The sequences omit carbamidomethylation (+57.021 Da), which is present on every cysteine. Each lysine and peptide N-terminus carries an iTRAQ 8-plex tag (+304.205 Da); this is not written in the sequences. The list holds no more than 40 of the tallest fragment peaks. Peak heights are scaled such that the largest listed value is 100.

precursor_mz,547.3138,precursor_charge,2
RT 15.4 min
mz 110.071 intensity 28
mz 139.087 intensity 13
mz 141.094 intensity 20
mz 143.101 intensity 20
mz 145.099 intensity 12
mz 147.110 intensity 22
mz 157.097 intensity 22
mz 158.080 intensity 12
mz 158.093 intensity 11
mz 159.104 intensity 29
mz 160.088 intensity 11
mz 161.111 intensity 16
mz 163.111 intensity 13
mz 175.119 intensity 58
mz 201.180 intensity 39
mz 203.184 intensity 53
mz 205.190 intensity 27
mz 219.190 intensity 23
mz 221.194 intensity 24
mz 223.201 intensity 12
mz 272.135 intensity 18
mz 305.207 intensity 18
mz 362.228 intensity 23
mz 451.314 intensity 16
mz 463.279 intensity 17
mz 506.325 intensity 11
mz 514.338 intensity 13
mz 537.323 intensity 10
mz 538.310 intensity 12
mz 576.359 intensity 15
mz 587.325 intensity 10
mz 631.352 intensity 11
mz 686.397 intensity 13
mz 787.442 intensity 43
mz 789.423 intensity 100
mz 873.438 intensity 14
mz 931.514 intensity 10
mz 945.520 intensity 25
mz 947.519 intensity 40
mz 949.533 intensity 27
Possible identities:
1) GTLQSQR (less likely, 35%)
2) GTLTQNR (less likely, 25%)
Different peptides fit this precursor.
Observed mass: 1092.613 Da
Fragment ions for the first candidate:
- y1, 175.12
- y5, 631.35
- b1, 362.23
- b2, 463.28
- b3, 576.36
- y1-NH3, 158.09
- p-H2O²⁺, 538.31

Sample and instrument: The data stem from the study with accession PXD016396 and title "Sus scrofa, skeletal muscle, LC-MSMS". The specimen is from Sus scrofa domesticus. Peptides were generated by digestion with trypsin. Instrument used: Orbitrap Fusion. Fragmentation used: HCD.